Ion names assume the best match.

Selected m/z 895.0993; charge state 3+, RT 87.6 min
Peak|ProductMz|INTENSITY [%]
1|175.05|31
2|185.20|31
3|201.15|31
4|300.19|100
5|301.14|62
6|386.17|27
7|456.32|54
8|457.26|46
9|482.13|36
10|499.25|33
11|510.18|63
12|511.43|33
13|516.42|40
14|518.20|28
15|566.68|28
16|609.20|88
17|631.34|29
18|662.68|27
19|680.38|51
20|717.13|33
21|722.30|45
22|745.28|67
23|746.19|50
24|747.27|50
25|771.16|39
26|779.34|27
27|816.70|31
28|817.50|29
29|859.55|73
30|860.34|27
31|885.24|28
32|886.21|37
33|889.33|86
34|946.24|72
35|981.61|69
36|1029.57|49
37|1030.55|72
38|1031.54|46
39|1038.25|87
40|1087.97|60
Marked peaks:
  175.05 y1
  680.38 y5
  779.34 y6
  1031.54 y8
  566.68 y9^2
  946.24 y17^2
  981.61 y18^2
  1038.25 y19^2
  1087.97 y20^2
  771.16 y21^3
  510.18 b5
  609.20 b6
  722.30 b7
  516.42 y13^3 or y8^2
  631.34 y10^2 or y17^3
  662.68 b14^2 or b20-H2O^3
  889.33 precursor-H2O^3
Best candidate: DAEGHVIAGSLSDAVETHDVWTFAR (prob. 99%)
Calculated mass: 2682.2674 Da
Matched intensity: 46%
From protein: Tim44/TimA family putative adaptor protein (N4G62_06935, A0ABU5LPB5)
Position in protein: 175-199
Precursor neutral mass: 2682.276 Da

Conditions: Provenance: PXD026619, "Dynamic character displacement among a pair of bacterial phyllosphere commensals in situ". Organisms in this study: Rhizobium sp. Leaf68 and Sphingomonas sp. Leaf257. Proteins were digested with trypsin. Precursors were fragmented using HCD; instrument: Orbitrap Fusion. Fragment m/z values are accurate only to about 0.5.